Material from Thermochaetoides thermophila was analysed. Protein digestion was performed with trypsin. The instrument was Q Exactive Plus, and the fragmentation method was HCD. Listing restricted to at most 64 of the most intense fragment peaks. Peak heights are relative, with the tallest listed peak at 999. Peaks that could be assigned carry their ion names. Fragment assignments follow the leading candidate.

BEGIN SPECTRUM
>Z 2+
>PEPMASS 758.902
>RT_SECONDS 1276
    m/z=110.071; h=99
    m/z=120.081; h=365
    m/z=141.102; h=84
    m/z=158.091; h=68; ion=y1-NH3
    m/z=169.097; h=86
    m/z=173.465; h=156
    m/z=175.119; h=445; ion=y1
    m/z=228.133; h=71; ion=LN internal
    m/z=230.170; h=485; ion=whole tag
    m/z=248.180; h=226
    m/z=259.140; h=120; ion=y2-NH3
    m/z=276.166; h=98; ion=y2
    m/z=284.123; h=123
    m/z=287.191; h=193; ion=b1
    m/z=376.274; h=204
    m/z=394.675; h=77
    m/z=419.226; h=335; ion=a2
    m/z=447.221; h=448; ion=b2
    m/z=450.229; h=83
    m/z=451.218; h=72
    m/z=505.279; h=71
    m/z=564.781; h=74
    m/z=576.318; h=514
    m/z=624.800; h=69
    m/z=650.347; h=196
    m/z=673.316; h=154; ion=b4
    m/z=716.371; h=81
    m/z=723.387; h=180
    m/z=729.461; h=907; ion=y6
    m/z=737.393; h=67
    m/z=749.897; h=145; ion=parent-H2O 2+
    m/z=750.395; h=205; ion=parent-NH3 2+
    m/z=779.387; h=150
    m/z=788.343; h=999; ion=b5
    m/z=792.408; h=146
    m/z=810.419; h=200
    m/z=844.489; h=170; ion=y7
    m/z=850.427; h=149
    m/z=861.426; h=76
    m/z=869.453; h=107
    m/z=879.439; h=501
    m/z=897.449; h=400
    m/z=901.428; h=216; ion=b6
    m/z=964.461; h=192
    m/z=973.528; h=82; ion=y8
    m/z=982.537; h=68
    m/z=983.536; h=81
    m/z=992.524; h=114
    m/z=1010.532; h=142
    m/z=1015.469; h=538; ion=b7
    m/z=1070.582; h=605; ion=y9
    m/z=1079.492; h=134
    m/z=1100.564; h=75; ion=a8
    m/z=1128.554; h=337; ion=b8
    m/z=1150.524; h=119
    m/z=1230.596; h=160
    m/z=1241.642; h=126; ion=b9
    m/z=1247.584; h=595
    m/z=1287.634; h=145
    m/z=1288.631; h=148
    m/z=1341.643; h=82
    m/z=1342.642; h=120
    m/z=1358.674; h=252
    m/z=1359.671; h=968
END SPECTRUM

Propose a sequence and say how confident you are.
#1 [TMT6plex]-GC[Carbamidomethyl]PEDLNLITR, probability 99%